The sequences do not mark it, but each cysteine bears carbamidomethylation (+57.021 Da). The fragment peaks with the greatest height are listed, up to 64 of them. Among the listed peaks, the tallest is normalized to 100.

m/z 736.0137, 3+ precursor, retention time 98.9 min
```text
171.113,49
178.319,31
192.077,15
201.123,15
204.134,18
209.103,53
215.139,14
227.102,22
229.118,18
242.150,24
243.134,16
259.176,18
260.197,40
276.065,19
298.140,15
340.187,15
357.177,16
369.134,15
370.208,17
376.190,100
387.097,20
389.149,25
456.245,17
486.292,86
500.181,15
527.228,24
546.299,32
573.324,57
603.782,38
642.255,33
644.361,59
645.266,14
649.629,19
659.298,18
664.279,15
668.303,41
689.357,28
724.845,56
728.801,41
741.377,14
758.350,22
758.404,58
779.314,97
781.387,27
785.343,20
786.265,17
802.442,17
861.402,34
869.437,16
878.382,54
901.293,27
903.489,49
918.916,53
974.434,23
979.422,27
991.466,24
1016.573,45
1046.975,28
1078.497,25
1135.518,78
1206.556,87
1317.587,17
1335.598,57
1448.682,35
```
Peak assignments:
204.134	y2 +GK
527.228	y4 +CY
642.255	y5 +D
779.314	y6 +H
878.382	y7 +V
991.466	y8 +L
1078.497	y9 +S
1135.518	y10 +G
1206.556	y11 +A
603.782	y11^2
1335.598	y12 +E
668.303	y12^2
1448.682	y13 +L
724.845	y13^2
781.387	y14^2 +L
861.402	y15^2 +C
918.916	y16^2 +D
1046.975	y19^2 +GAQ
171.113	b2 +LG
242.150	b3 +A
370.208	b4 +Q
645.266	b6 +DC
758.350	b7 +L
974.434	y8-17
1317.587	y12-18
659.298	y12-18^2
201.123	int(SL)
215.139	int(LE-28)
243.134	int(LE)
276.065	int(DC)
389.149	int(DCL)
Candidates:
* LGAQDCLLEAGSLVHDCYGK, 99%
Mods: only the fixed ones | Elemental formula: C93H148N26O32S2 | Theoretical neutral mass: 2205.0194 Da | Precursor error: -0.1 ppm | Cleavages seen: 17 of 19 | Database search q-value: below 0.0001 | Precursor neutral mass: 2205.019 Da | Residues whose order the peaks leave open: C17-Y18, G19-K20
Probably mixed in: AHCECGADKINAELSTAEIKELMTNQNASPELK (5+, m/z 735.35): b2 209.103, y2 260.197, b3 369.134, y4 486.292, y5 573.324, y6 644.361, y7 758.404, b7 786.265, b8 901.293

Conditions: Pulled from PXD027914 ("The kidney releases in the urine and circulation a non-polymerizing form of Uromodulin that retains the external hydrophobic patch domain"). Sample conditions: organism: Homo sapiens; method: Orbitrap Fusion Lumos, trypsin digest, EThcD. Enzymatic digestion was performed using trypsin. MS2 fragmentation method: HCD.